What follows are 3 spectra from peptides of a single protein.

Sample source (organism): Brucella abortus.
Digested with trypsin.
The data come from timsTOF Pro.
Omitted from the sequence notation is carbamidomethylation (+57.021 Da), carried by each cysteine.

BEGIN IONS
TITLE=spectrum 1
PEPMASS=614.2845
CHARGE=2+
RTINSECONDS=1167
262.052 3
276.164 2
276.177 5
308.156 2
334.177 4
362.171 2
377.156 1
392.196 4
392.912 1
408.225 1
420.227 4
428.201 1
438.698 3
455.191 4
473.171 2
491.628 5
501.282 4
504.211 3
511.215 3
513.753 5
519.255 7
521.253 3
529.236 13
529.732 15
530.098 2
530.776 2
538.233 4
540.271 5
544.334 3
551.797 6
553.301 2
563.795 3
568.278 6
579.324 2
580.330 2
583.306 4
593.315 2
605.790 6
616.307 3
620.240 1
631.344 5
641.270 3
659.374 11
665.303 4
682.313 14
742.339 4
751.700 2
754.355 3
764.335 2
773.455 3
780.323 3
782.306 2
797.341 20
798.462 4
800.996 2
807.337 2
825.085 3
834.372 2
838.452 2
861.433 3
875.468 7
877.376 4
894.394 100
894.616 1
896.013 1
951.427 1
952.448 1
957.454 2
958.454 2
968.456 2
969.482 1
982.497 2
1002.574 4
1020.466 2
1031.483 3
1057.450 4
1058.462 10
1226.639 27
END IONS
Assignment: AVYPDYQDTR (confidence 99%)
Assignments:
  276.164 y2
  519.255 y4
  682.313 y5
  797.341 y6
  894.394 y7
  1057.450 y8
  529.236 y8 2+
  334.177 b3
  780.323 y6-NH3
  877.376 y7-NH3
  438.698 y7-H2O 2+
  504.211 int(PDYQ)

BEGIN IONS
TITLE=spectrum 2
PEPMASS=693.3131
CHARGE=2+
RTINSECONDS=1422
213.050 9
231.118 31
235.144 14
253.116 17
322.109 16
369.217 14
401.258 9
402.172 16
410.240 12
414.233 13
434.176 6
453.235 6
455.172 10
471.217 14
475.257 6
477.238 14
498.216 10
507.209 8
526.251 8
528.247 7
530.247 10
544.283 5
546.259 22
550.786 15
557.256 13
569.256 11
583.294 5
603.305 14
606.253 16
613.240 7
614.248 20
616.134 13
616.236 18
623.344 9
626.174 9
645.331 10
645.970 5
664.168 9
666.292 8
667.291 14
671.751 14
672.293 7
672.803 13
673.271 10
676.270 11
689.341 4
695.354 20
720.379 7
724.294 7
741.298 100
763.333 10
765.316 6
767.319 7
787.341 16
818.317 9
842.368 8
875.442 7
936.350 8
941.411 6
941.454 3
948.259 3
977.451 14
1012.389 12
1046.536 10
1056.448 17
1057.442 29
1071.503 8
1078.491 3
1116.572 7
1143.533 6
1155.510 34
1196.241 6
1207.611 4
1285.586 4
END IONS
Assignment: VMVDTVQDCYR (confidence 99%)
Assignments:
  498.216 y3
  613.240 y4
  741.298 y5
  941.411 y7
  471.217 y7 2+
  1056.448 y8
  1155.510 y9
  231.118 b2
  546.259 b5
  645.331 b6
  569.256 y9-H2O 2+
  528.247 b5-H2O

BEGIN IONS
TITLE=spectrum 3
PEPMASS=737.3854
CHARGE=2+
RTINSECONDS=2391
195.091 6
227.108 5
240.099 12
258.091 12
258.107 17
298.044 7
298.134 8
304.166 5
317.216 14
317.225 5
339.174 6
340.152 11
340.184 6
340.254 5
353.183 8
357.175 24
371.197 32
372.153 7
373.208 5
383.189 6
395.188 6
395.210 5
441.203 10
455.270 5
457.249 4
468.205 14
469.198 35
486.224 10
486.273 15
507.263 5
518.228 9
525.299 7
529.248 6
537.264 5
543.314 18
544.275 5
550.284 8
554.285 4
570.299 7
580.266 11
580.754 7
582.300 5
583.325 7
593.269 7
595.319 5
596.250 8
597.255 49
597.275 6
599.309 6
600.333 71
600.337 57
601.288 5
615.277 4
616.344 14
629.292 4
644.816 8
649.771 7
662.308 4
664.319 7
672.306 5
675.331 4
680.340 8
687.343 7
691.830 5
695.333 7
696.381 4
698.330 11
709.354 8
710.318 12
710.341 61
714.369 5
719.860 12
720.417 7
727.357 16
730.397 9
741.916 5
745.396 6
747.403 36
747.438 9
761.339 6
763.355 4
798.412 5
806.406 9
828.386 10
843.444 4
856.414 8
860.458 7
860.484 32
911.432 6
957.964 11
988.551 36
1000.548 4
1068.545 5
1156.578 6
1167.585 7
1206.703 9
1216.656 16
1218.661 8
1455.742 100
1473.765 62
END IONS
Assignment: QEIDQLFGPEIGK (confidence 99%)
Assignments:
  317.216 y3
  543.314 y5
  600.337 y6
  747.403 y7
  860.484 y8
  988.551 y9
  1216.656 y11
  258.107 b2
  371.197 b3
  486.224 b4
  727.357 b6
  525.299 y5-H2O
  240.099 b2-H2O
  353.183 b3-H2O
  468.205 b4-H2O
  469.198 b4-NH3
  597.255 b5-NH3
  709.354 b6-H2O
  710.341 b6-NH3
  856.414 b7-H2O
  1473.765 parent
  340.184 int(PEI)
  357.175 int(IDQ)

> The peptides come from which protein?
GTP pyrophosphokinase rsh (rsh, Q57E90).

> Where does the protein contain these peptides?
QEIDQLFGPEIGK (83-95), VMVDTVQDCYR (265-275), AVYPDYQDTR (542-551).

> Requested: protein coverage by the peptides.
34 of its 750 residues (5%).